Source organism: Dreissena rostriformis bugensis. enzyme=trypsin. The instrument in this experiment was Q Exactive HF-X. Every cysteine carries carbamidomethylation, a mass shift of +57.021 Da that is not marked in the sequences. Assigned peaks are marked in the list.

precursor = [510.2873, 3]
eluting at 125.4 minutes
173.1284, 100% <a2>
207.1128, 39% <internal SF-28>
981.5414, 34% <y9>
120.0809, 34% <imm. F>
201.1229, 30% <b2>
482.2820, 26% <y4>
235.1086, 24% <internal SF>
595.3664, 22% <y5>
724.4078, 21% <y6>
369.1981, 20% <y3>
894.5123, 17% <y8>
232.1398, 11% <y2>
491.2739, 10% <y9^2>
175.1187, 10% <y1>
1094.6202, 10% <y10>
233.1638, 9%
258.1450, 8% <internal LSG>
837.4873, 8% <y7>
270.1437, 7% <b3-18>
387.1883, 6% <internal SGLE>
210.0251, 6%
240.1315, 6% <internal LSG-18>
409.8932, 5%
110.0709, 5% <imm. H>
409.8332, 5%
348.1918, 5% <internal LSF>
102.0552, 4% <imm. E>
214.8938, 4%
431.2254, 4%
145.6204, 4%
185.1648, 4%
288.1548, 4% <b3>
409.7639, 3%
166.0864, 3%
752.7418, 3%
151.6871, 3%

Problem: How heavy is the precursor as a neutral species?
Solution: It is 1527.840 Da, since (m/z − 1.00728) × 3 gives that value.

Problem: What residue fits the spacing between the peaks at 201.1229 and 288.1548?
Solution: They sit 87.0319 apart, and that matches serine (S) (residue mass 87.0320).

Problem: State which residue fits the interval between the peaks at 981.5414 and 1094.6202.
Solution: They sit 113.0788 apart, and that matches leucine or isoleucine (L/I) (residue mass 113.0841).

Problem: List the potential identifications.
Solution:
1. SLSFLSGLEIIHGR - 0.99

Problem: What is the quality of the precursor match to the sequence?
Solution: Error in ppm: -0.6 (calculated m/z 510.2876).

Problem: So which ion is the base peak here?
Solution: Identity of m/z 173.1284: a2 - the first 2 residues (SL), charge 1+, minus CO.

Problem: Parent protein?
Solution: receptor protein-tyrosine kinase (DPMN_172033, A0A9D4E1J2, Dreissena polymorpha), residues 459 to 472.

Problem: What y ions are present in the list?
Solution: y1, y2, y3, y4, y5, y6, y7, y8, y9 and y10.